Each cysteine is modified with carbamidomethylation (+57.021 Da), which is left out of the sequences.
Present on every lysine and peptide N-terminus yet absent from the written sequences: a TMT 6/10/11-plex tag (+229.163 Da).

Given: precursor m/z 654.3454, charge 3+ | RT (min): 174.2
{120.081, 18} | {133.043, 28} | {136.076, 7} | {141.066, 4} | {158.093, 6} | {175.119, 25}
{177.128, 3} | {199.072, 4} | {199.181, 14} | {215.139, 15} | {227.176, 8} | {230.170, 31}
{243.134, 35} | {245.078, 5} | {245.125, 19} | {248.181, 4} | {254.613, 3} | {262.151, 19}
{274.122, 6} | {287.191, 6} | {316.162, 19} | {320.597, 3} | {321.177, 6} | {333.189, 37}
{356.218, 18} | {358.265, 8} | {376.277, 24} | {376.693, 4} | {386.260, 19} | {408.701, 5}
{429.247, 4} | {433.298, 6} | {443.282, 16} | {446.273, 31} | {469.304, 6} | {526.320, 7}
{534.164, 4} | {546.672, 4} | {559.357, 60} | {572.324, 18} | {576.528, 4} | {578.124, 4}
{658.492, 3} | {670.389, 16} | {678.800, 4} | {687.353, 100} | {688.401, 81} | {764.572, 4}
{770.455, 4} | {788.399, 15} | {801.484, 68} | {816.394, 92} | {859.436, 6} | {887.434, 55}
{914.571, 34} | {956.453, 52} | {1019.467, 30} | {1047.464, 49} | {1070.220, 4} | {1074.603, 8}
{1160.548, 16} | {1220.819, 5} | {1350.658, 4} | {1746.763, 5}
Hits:
1. GVGT(+27.99)DEACLIEILASR 0.90
Chemical formula: C80[13C]4H142N21[15N]O29S
Mass error: +0.3 ppm
Intensity explained: 84%
Organism: Homo sapiens
Precursor neutral mass: 1960.014 Da
Order taken from the database: none
Fragment assignments:
m/z 687.35: b5
m/z 816.39: b6
m/z 688.40: y6
m/z 801.48: y7
m/z 559.36: y5
m/z 887.43: b7
m/z 1047.46: b8
m/z 333.19: y3
m/z 243.13: internal IE
m/z 914.57: y8
m/z 446.27: y4
m/z 230.17: tag ion
m/z 1019.47: a8
m/z 133.04: imm C(cam)
m/z 175.12: y1
m/z 316.16: y3-NH3
m/z 262.15: y2
m/z 386.26: b2
m/z 245.13: y2-NH3
m/z 572.32: b4
m/z 356.22: internal LIE
m/z 1160.55: b9
m/z 670.39: y6-H2O
m/z 443.28: b3
m/z 215.14: internal IE-CO
m/z 788.40: a6
m/z 199.18: internal LI-CO
m/z 358.27: a2
m/z 1074.60: y9
m/z 227.18: internal LI
m/z 158.09: y1-NH3
m/z 287.19: b1
m/z 469.30: internal LIEI
m/z 859.44: a7
m/z 274.12: internal CL
m/z 245.08: internal T(+27.99)D
m/z 429.25: y4-NH3

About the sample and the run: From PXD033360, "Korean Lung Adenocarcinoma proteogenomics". Organism(s): Homo sapiens. Sample conditions: material: lung tissue; clinical group: never-smoker lung adenocarcinoma without EGFR or ALK alteration; extract: tryptic peptides, high-pH reversed-phase fraction, global proteome; fraction: 14. Protein cleavage by trypsin. Spectra were acquired by HCD fragmentation; the instrument was Q Exactive.